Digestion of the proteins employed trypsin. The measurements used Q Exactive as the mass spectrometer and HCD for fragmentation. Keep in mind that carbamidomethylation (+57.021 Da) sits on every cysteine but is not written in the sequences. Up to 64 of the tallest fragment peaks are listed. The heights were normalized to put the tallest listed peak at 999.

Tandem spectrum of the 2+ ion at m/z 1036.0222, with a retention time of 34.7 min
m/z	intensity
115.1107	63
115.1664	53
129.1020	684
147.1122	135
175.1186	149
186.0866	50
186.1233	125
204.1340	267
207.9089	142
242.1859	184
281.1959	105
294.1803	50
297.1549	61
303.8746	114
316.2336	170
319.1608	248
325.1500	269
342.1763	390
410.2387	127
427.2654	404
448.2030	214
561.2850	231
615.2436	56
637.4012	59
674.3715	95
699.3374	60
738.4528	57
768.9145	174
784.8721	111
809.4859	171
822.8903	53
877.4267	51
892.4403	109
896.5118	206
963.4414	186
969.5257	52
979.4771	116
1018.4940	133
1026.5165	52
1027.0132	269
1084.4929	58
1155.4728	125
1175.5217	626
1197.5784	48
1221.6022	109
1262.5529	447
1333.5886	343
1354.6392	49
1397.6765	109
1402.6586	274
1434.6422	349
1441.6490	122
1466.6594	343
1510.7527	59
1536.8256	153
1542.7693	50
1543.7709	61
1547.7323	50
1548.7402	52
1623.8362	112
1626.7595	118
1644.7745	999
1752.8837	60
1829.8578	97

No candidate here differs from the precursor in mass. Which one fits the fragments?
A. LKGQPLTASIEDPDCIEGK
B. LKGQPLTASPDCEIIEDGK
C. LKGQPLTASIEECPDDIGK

Candidate B: LKGQPLTASPDCEIIEDGK.

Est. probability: 99%
Assignments: 129.1020: y1-H2O; 147.1122: y1; 186.0866: int. GQ; 186.1233: y2-H2O; 204.1340: y2; 242.1859: b2; 281.1959: b3-H2O; 319.1608: y3; 410.2387: b4-NH3; 427.2654: b4; 448.2030: y4; 561.2850: y5; 615.2436: int. PDCEI; 637.4012: b6; 674.3715: y6; 699.3374: b13^2+; 738.4528: b7; 809.4859: b8; 822.8903: y15^2+; 896.5118: b9; 963.4414: y8; 979.4771: y18^2+; 1027.0132: precursor-H2O^2+; 1175.5217: y10; 1262.5529: y11; 1333.5886: y12; 1397.6765: b13; 1434.6422: y13; 1510.7527: b14; 1547.7323: y14; 1548.7402: y14 M+1; 1623.8362: b15; 1626.7595: y15-H2O; 1644.7745: y15; 1752.8837: b16; 1829.8578: y17